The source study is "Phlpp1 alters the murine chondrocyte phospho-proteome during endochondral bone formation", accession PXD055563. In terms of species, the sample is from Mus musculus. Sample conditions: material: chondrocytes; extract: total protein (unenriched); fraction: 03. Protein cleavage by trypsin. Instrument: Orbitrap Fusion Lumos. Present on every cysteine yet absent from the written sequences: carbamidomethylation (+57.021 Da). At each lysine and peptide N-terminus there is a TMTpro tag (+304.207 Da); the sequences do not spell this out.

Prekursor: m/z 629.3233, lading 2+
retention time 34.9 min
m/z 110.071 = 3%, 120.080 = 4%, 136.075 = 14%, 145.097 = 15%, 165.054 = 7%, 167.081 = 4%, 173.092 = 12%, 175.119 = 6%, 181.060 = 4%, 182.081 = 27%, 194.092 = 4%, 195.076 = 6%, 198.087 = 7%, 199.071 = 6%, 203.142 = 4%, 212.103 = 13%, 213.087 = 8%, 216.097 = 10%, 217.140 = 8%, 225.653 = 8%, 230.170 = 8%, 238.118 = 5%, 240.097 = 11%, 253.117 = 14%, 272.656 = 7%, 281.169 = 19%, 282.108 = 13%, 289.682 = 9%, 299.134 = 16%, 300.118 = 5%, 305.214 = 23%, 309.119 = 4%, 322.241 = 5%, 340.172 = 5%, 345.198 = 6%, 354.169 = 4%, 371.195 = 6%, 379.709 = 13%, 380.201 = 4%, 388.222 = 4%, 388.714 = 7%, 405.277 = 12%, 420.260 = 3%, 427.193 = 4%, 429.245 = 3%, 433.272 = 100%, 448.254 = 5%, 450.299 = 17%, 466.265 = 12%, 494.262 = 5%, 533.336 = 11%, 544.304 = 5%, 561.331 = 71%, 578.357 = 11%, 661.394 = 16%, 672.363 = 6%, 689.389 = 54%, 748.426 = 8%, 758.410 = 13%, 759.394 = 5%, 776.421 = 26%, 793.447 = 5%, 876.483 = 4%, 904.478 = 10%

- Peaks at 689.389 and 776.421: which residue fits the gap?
  With a residue mass of 87.032, serine (S) matches the gap of 87.032.

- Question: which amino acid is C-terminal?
  Tyrosine [Y].

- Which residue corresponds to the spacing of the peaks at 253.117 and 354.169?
  The peaks are 101.052 apart, matching threonine (T) with residue mass 101.048.

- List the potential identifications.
  QQQSQTAY
Est. probability: 99%
Next best: -

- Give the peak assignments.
  * 433.272 = b1
* 561.331 = b2
* 689.389 = b3
* 182.081 = y1
* 776.421 = b4
* 305.214 = cleaved tag
* 661.394 = a3
* 145.097 = int. TA-CO
* 253.117 = y2
* 136.075 = immonium Y
* 758.410 = b4-H2O
* 173.092 = int. TA
* 405.277 = a1
* 533.336 = a2
* 216.097 = int. QS
* 904.478 = b5
* 748.426 = a4
* 198.087 = int. QS-H2O
* 672.363 = b3-NH3
* 544.304 = b2-NH3
* 759.394 = b4-NH3
* 354.169 = y3
* 876.483 = a5

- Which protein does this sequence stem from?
  Eukaryotic translation initiation factor 3 subunit C (Eif3c, Q8R1B4), residues 904 to 911.

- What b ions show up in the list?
  b1, b2, b3, b4 and b5.

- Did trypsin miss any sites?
  No, none.